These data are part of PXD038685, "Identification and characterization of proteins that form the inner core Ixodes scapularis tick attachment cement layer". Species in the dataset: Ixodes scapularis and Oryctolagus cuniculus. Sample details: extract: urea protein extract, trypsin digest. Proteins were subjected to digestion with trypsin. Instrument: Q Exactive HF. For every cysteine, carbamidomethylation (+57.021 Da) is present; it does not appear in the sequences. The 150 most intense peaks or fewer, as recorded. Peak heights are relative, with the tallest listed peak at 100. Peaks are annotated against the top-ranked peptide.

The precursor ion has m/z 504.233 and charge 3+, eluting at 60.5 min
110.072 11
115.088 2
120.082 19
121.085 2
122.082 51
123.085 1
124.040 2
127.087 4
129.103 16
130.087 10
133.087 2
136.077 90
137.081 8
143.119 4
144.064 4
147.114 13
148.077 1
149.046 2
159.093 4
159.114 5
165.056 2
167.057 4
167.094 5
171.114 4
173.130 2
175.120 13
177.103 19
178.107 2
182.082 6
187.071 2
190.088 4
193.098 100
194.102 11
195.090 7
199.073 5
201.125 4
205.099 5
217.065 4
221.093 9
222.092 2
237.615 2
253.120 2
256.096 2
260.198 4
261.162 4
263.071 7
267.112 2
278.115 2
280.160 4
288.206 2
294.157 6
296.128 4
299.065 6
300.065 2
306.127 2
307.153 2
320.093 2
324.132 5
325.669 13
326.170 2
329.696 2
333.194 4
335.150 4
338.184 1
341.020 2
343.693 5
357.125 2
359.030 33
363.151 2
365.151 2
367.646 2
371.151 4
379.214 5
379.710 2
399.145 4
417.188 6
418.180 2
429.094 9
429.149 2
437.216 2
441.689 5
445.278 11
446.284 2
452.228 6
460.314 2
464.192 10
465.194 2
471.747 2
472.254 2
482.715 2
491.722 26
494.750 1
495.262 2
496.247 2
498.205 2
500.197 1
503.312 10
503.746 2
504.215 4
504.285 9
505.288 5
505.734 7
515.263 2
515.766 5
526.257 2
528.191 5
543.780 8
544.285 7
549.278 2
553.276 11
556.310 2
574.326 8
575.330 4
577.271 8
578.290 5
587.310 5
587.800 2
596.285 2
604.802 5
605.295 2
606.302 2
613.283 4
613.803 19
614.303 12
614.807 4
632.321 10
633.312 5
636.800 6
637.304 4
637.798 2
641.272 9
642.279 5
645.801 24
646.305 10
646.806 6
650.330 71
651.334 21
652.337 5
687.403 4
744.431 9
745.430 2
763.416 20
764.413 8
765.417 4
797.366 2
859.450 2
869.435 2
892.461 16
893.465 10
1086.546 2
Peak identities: 175.12 y1 +R, 338.18 y2 +Y, 452.23 y3 +N, 553.28 y4 +T, 650.33 y5 +P, 325.67 y5++, 763.42 y6 +L, 892.46 y7 +E, 515.26 y8++ +H, 1086.55 y9 +G, 645.80 y11++ +GM[Oxidation], 221.09 b2 +GY, 278.12 b3 +G, 632.32 y5-H2O, 613.80 y11-CH4SO++, 636.80 y11-H2O++, 797.37 b8-CH4SO, 193.10 a2, 167.09 int. GH-CO, 195.09 int. GH, 267.11 int. HE, 324.13 int. GHE, 399.15 int. GM[Oxidation]GH, 437.22 int. GHEL, 110.07 imm. H, 136.08 imm. Y, 137.08 imm. Y 13C, 194.10 a2 13C, 326.17 y5++ 13C, 614.30 y11-CH4SO++ 13C, 614.81 y11-CH4SO++ 13C2, 637.30 y11-H2O++ 13C, 646.31 y11++ 13C, 646.81 y11++ 13C2, 651.33 y5 13C, 652.34 y5 13C2, 764.41 y6 13C, 765.42 y6 13C2, 893.47 y7 13C
Leading candidate: GYGM[Oxidation]GHELPTNYR, 0.99
Molecular formula: C65H95N19O21S
Explained intensity: 50%
Cleavages seen: 11 of 12
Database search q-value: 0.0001
Organism: Ixodes scapularis
Observed mass: 1509.677 Da